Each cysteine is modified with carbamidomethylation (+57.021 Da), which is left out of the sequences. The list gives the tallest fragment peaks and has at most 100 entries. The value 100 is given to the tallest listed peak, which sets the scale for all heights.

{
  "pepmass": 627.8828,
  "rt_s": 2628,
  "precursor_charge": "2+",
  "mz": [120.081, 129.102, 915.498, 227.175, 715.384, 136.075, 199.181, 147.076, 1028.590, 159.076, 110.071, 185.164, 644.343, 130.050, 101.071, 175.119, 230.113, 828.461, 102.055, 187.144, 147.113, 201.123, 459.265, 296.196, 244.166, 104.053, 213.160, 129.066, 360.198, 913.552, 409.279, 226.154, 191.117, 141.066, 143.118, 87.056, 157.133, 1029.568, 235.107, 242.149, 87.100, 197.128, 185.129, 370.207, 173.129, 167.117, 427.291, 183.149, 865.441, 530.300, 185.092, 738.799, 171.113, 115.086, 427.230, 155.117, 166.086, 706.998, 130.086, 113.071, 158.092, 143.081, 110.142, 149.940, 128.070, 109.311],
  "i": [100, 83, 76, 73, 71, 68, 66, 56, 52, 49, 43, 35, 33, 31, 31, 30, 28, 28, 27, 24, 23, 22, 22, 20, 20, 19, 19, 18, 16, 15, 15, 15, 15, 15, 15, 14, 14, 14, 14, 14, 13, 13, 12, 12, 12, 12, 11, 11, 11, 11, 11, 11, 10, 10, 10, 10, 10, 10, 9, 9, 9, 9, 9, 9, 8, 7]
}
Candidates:
  LLLSLANAVGAGR: 99%
Chemical formula: C55H99N17O16 | Theoretical neutral mass: 1253.7456 Da | Error: +4.4 ppm | Explained intensity: 33% | Bond coverage: 9 of 12 | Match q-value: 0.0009 | Source protein: DUF2249 domain-containing protein (HMP0721_0643, E6MF60) | Protein's organism: Pseudoramibacter alactolyticus | Order not fixed by the main ion series: G10-G12
Matched peaks:
175.119  y1
360.198  y4
459.265  y5
530.300  y6
644.343  y7
715.384  y8
828.461  y9
915.498  y10
1028.590  y11
227.175  b2
427.291  b4
158.092  y1-NH3
409.279  b4-H2O
199.181  a2
370.207  internal-LANA
87.056  immonium N

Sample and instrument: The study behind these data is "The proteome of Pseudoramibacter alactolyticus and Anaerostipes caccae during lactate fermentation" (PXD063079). Organisms in this study: Anaerostipes caccae and Pseudoramibacter alactolyticus. Sample details: material: cells; time: mid-exponential phase. Cleavage enzyme: trypsin. Note that the data were acquired on Q Exactive with HCD fragmentation.